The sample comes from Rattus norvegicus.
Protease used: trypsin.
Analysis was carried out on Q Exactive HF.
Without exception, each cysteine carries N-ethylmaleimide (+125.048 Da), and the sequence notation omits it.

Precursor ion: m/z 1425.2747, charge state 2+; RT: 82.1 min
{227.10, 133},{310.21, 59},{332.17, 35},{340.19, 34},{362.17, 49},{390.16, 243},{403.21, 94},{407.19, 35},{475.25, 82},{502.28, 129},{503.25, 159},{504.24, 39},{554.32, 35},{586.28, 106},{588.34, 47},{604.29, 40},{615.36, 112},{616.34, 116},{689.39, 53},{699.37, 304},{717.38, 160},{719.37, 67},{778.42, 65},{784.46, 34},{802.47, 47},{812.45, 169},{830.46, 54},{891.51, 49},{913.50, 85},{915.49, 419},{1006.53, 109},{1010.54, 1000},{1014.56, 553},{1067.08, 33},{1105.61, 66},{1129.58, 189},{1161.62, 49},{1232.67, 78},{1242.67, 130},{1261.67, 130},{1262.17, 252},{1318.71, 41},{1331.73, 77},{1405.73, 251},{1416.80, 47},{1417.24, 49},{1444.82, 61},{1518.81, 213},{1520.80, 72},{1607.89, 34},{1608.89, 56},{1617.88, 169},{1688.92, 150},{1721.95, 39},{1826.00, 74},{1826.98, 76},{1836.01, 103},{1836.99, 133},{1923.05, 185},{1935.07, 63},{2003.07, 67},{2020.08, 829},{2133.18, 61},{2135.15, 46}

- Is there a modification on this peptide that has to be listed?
  No, nothing to report.

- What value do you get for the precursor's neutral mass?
  From (m/z − 1.00728) × 2 we get 2848.535 Da.

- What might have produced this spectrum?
  #1 LTLPEYLPPHAVIYIDVPVSEIQSR (0.99)

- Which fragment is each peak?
  719.37 (y6) | 915.49 (y8) | 1014.56 (y9) | 1129.58 (y10) | 1242.67 (y11) | 1405.73 (y12) | 1518.81 (y13) | 1617.88 (y14) | 1688.92 (y15) | 913.50 (y16 2+) | 1923.05 (y17) | 2020.08 (y18) | 1010.54 (y18 2+) | 2133.18 (y19) | 1067.08 (y19 2+) | 1261.67 (y22 2+) | 554.32 (b5) | 717.38 (b6) | 830.46 (b7) | 1161.62 (b10) | 1232.67 (b11) | 1331.73 (b12) | 1444.82 (b13) | 1607.89 (b14) | 1836.01 (b16) | 1935.07 (b17) | 2003.07 (y18-NH3) | 310.21 (b3-H2O) | 699.37 (b6-H2O) | 812.45 (b7-H2O) | 689.39 (a6) | 802.47 (a7) | 227.10 (int. PE) | 332.17 (int. PPH) | 340.19 (int. LPE) | 390.16 (int. PEY) | 403.21 (int. PPHA) | 502.28 (int. PPHAV) | 503.25 (int. LPEY) | 615.36 (int. PPHAVI) | 1262.17 (y22 2+ isotope) | 1608.89 (b14 isotope)

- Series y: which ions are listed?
  y6, y8, y9, y10, y11, y12, y13, y14, y15, y16, y17, y18, y19 and y22.

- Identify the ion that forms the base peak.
  At m/z 1010.54: y18 2+, corresponding to the last 18 residues (PPHAVIYIDVPVSEIQSR), charge 2+.